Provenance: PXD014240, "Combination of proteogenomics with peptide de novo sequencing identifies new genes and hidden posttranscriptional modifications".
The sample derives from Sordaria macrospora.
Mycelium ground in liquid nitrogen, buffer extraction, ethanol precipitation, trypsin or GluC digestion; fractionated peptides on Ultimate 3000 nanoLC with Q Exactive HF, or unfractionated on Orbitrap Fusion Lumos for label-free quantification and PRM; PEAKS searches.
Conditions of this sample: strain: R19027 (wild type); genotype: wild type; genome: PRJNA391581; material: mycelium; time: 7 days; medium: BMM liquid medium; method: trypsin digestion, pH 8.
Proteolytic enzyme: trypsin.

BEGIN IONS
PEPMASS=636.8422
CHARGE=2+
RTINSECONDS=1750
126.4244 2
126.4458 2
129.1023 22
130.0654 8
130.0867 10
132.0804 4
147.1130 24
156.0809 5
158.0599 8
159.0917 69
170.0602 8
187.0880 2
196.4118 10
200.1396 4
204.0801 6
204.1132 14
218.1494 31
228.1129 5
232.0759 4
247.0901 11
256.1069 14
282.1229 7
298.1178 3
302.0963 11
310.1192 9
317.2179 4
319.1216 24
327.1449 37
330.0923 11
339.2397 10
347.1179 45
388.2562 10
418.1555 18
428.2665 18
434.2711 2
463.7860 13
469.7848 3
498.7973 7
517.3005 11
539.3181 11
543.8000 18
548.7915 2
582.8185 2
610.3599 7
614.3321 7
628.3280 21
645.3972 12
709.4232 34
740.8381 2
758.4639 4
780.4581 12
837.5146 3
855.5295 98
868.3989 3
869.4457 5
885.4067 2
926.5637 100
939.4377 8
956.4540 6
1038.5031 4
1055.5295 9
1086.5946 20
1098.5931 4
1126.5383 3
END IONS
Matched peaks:
y1 +K: 147.11
y2 +A: 218.15
y3 +V: 317.22
y4 +A: 388.26
y5 +E: 517.30
y6 +K: 645.40
y7 +L: 758.46
y8 +P: 855.53
y8^2+: 428.27
y9 +A: 926.56
y9^2+: 463.79
y10 +C[+57.0215]: 1086.59
y10^2+: 543.80
b2 +WC[+57.0215]: 347.12
b3 +A: 418.16
b8: 956.45
b9 +V: 1055.53
y1-18: 129.10
y1-17: 130.09
y2-18: 200.14
y8-18: 837.51
b7-17: 868.40
b8-17: 939.44
b9-17: 1038.50
a2: 319.12
parent-17^2+: 628.33
C[+57.0215]A-28 internal: 204.08
C[+57.0215]A internal: 232.08
PLK internal: 339.24
PLKEA internal: 539.32
Imm-W: 159.09
Plausible peptides:
* WC[+57.0215]APLKEAVAK (firm, 99%)
Mods: carbamidomethylation on C2
Molecular formula: C58H93N15O15S
Theoretical neutral mass: 1271.6696 Da
Explained intensity: 71%
Cleavages seen: 10 of 10
Observed mass: 1271.670 Da
Order not fixed by the main ion series: none